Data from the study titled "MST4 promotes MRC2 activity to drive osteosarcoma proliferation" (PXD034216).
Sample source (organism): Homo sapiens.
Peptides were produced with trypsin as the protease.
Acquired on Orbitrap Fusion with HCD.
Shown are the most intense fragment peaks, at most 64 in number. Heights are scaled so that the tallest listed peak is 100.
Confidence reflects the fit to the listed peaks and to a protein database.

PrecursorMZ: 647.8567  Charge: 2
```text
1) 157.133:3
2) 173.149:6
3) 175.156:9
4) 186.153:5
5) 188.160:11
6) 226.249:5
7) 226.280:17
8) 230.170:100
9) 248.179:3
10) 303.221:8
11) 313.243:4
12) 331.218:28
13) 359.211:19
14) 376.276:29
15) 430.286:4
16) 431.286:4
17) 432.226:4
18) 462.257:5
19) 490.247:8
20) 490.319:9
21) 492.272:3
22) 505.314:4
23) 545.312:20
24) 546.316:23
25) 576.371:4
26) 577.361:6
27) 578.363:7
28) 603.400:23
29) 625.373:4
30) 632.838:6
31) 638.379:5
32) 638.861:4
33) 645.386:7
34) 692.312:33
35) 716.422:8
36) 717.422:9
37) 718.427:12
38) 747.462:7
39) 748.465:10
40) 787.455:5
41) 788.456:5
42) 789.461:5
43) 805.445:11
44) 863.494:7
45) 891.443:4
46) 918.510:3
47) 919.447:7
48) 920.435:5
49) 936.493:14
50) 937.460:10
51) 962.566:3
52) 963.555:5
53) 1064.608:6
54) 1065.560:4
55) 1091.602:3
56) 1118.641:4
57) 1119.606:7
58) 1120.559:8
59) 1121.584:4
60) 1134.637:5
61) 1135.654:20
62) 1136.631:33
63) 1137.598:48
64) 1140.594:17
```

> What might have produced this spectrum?
(+229.16)-EMSDLNK(+229.16) 98%

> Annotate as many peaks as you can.
230.17  tag ion
331.22  a1
359.21  b1
376.28  y1
462.26  a2
490.25  b2
490.32  y2
603.40  y3
638.86  prec-H2O++
692.31  b4
718.43  y4
787.46  y5-H2O
788.46  y5-H2O isotope
891.44  a6
919.45  b6
936.49  y6